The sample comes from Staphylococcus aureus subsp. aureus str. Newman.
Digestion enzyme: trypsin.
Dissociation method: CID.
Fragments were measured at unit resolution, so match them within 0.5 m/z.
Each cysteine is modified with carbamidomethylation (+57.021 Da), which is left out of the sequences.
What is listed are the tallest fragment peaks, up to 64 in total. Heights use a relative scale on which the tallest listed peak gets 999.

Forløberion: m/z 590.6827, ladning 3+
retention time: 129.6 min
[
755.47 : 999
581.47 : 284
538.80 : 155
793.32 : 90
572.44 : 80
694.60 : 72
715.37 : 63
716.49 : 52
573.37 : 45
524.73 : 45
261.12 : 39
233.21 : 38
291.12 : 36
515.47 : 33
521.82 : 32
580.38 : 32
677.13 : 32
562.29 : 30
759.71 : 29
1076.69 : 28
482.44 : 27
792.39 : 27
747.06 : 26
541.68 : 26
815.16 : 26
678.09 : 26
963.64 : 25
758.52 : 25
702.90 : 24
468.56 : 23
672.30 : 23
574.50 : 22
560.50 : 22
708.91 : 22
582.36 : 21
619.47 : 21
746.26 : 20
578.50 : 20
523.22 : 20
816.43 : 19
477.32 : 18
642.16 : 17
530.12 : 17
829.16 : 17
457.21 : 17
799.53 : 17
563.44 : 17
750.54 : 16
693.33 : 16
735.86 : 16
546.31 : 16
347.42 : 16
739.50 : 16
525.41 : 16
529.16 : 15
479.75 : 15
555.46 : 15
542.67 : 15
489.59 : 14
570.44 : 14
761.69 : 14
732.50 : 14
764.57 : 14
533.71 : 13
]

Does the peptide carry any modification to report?
Yes, it has a heavy SILAC label on R4 and a heavy SILAC label on R14.

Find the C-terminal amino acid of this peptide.
Arginine, R.

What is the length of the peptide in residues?
Residues: 14.

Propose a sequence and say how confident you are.
IFPR(+10.01)PIDNILPIWR(+10.01)
Match confidence: 99%

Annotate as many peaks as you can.
233.21,a2
261.12,b2
482.44,b8²⁺
538.80,b9²⁺
581.47,y4
582.36,y4 iso1
694.60,y5
755.47,y12²⁺
793.32,b13²⁺
963.64,b8
1076.69,b9

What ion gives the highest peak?
The peak at m/z 755.47 is the ion y12²⁺, which here means the last 12 residues (PRPIDNILPIWR), charge 2+.